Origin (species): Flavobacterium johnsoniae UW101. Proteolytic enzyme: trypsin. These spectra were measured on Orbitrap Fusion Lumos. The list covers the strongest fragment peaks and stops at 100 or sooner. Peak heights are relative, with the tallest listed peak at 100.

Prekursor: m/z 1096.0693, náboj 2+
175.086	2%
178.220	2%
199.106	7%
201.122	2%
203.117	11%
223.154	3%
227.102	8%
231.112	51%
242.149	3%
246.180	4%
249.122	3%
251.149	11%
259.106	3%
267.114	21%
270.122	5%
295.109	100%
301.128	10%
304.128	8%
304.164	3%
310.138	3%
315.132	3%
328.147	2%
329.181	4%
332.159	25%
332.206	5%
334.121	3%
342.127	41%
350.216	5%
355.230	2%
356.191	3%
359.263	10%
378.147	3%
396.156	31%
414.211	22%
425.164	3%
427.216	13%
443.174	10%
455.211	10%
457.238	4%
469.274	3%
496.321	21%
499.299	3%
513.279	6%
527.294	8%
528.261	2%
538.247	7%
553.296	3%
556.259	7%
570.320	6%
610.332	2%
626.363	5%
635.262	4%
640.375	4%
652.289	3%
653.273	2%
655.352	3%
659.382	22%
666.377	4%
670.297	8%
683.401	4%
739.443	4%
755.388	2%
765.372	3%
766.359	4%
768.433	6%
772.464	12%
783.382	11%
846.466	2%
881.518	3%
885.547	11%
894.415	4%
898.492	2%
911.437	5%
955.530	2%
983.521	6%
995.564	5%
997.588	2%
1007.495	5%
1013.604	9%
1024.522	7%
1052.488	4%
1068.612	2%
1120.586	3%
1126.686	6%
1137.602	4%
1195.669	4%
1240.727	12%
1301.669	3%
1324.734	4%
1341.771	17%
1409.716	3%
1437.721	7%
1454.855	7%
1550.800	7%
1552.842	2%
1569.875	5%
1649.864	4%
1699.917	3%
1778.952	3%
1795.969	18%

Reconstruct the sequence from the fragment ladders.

Precursor (2+) at m/z 1096.0693: neutral mass 2190.124 Da.

With water plus a proton (19.018) as the starting point, the y ladder from the C-terminus reads:
y2 246.180: +227.162 = perhaps K + V (order unknown)
y3 359.263: +113.083 = L/I
y4 496.321: +137.058 = H
y5 659.382: +163.061 = Y
y6 772.464: +113.082 = L/I
y7 885.547: +113.083 = L/I
y8 1013.604: +128.057 = Q
y9 1126.686: +113.082 = L/I
y10 1240.727: +114.041 = N
y11 1341.771: +101.044 = T
y12 1454.855: +113.084 = L/I
y13 1569.875: +115.020 = D
y15 1795.969: +226.094 = perhaps E + P (order unknown)
What is left from the last y ion to MH+: 395.16 = an unresolved gap

Stepping through the b ions from the N-terminus, beginning from a proton (1.007):
b2 295.109: +294.102 = perhaps F + M(+15.99), or M + Y (order unknown)
b3 396.156: +101.047 = T

What the steps support is (294.102 Da)T(226.094 Da)DLTNLQLLYHL(227.162 Da); they leave the rest open. I and L are not distinguished.

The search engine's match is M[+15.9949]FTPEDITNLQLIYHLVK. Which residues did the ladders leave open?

- M[+15.9949]F: calculated 294.104, observed 294.102
- PE: calculated 226.095, observed 226.094
- VK: calculated 227.163, observed 227.162
Its calculated mass is 2190.139 Da, and the precursor gives 2190.124.

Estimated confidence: very high, 99%
Peaks accounted for:
246.180: y2
359.263: y3
496.321: y4
659.382: y5
772.464: y6
885.547: y7
1013.604: y8
1126.686: y9
1240.727: y10
1341.771: y11
1454.855: y12
1569.875: y13
1795.969: y15
898.492: y15 2+
295.109: b2
396.156: b3
1324.734: y11-NH3
1552.842: y13-NH3
1778.952: y15-NH3
231.112: b2-CH4SO
332.159: b3-CH4SO
378.147: b3-H2O
267.114: a2
310.138: int(TPE-H2O)
328.147: int(TPE)
329.181: int(ITN)
342.127: int(PED)
350.216: int(HLV)
355.230: int(LQL)
356.191: int(NLQ)
414.211: int(IYH)
443.174: int(TPED)
455.211: int(PEDI)
457.238: int(TNLQ)
469.274: int(NLQL)
513.279: int(YHLV)
527.294: int(LIYH)
556.259: int(PEDIT)
670.297: int(PEDITN)